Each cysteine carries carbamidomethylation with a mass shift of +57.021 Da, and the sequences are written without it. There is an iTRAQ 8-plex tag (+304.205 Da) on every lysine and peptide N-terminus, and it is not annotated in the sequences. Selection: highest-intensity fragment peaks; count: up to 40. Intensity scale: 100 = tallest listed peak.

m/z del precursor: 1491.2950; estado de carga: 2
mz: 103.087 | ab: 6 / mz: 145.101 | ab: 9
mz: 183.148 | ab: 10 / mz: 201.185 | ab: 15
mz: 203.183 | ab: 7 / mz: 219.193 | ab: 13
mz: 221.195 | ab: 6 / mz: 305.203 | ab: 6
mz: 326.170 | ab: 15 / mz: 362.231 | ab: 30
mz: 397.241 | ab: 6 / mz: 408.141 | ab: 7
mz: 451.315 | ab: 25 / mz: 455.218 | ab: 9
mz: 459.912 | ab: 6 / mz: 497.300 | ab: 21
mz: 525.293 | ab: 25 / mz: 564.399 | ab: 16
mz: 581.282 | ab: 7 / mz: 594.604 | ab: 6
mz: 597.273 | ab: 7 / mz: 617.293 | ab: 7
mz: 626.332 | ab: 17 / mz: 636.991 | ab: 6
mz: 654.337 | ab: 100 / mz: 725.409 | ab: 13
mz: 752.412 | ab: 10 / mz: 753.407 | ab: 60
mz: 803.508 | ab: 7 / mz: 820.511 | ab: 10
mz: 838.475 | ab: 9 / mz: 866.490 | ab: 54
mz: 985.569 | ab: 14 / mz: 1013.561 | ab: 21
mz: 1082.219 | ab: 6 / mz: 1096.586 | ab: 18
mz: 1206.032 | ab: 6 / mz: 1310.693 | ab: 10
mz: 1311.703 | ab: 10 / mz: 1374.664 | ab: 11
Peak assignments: 451.315 [y1] | 564.399 [y2] | 820.511 [y4] | 1310.693 [y19 2+] | 362.231 [b1] | 525.293 [b2] | 654.337 [b3] | 753.407 [b4] | 866.490 [b5] | 1013.561 [b6] | 1374.664 [b9] | 1096.586 [b7-CH4SO] | 497.300 [a2] | 626.332 [a3] | 725.409 [a4] | 326.170 [DPI internal] | 408.141 [DEY internal]
Match: GYEVLFM[+15.9949]VDPIDEYAVQQLK - 90%
Formula: C123[13C]14H213N29[15N]2O40S
Share of listed intensity explained: 71%
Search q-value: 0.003
Taxon: Phaeodactylum tricornutum
Order taken from the database: M7-D9, P10-V16

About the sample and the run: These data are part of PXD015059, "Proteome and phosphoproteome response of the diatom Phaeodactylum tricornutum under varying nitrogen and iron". The sample comes from Phaeodactylum tricornutum. Experimental condition: material: cells. Proteolysis: trypsin. The experiment used LTQ Orbitrap Velos as its mass spectrometer.